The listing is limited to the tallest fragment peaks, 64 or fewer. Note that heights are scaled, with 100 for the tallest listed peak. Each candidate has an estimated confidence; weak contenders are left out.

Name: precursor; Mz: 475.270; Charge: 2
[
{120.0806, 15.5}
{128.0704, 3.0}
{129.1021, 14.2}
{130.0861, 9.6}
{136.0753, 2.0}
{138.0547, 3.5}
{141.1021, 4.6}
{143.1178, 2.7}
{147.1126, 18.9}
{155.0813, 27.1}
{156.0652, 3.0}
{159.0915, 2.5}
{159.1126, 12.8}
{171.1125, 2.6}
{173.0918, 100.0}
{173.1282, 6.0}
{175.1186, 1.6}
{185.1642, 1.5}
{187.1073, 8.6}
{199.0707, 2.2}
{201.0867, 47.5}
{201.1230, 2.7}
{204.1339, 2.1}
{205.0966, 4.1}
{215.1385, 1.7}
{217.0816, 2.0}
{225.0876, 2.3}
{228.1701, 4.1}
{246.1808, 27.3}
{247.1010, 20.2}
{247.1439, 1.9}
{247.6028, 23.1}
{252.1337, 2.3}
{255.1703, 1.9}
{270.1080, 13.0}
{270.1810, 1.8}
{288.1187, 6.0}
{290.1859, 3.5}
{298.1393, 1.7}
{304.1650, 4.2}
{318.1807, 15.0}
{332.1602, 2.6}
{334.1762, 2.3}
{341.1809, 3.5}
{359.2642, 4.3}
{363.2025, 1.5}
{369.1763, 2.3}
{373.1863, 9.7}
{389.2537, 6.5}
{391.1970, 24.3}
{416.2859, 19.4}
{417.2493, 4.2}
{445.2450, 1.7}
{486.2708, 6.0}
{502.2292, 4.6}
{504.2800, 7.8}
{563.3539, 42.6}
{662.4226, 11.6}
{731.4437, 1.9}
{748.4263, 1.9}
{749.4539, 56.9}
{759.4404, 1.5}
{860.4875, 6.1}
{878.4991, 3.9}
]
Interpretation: AESVFGIVK
Chance of being right: 99%
Modifications: none
Chemical formula: C44H72N10O13
Backbone bonds with an ion: 8 of 8
Annotated peaks:
a(2): 173.09
y(7): 749.45
b(2): 201.09
y(5): 563.35
y(2): 246.18
int. SVFG: 391.20
y(4): 416.29
y(1): 147.11
imm. F: 120.08
int. FGI: 318.18
y(1)-H2O: 129.10
b(3)-H2O: 270.11
int. SV-CO: 159.11
y(6): 662.42
y(1)-NH3: 130.09
int. SV: 187.11
y(8)-H2O: 860.49
b(3): 288.12
y(3): 359.26
int. VFG: 304.17
int. VFGI: 417.25
y(2)-H2O: 228.17
int. FG: 205.10
y(8): 878.50
int. GI-CO: 143.12
int. GI: 171.11
b(4)-H2O: 369.18
int. SVF: 334.18
int. ES-H2O: 199.07
int. ES: 217.08
int. VF: 247.14
y(7)-H2O: 731.44
int. GIV: 270.18

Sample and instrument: The origin of the sample is Marchantia polymorpha. Protein digestion was performed with trypsin. Instrument: Orbitrap Exploris 480 (fragmentation by HCD).